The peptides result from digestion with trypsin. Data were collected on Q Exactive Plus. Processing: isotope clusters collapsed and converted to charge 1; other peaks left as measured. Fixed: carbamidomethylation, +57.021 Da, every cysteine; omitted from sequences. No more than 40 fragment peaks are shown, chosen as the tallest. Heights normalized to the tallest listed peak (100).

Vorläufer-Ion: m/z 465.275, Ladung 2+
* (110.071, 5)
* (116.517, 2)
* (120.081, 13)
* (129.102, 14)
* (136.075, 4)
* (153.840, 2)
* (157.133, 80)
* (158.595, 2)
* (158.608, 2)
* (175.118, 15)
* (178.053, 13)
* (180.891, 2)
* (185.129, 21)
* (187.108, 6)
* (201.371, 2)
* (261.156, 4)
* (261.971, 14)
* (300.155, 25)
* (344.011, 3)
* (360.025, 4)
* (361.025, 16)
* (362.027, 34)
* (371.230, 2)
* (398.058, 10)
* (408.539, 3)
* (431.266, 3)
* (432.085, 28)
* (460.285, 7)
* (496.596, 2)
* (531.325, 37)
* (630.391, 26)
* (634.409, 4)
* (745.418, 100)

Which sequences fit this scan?
* AIDVASVVR: 99%

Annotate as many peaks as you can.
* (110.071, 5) [unassigned]
* (116.517, 2) [unassigned]
* (120.081, 13) [unassigned]
* (129.102, 14) [unassigned]
* (136.075, 4) [unassigned]
* (153.840, 2) [unassigned]
* (157.133, 80) [a2]
* (158.595, 2) [unassigned]
* (158.608, 2) [unassigned]
* (175.118, 15) [y1]
* (178.053, 13) [unassigned]
* (180.891, 2) [unassigned]
* (185.129, 21) [b2]
* (187.108, 6) [int. SV]
* (201.371, 2) [unassigned]
* (261.156, 4) [unassigned]
* (261.971, 14) [unassigned]
* (300.155, 25) [b3]
* (344.011, 3) [unassigned]
* (360.025, 4) [unassigned]
* (361.025, 16) [unassigned]
* (362.027, 34) [unassigned]
* (371.230, 2) [unassigned]
* (398.058, 10) [unassigned]
* (408.539, 3) [unassigned]
* (431.266, 3) [unassigned]
* (432.085, 28) [unassigned]
* (460.285, 7) [y4]
* (496.596, 2) [unassigned]
* (531.325, 37) [y5]
* (630.391, 26) [y6]
* (634.409, 4) [unassigned]
* (745.418, 100) [y7]

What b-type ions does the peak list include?
b2 and b3.

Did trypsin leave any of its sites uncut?
It has none.

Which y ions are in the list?
y1, y4, y5, y6 and y7.

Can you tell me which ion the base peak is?
m/z 745.418 corresponds to y7, i.e. the last 7 residues (DVASVVR), charge 1+.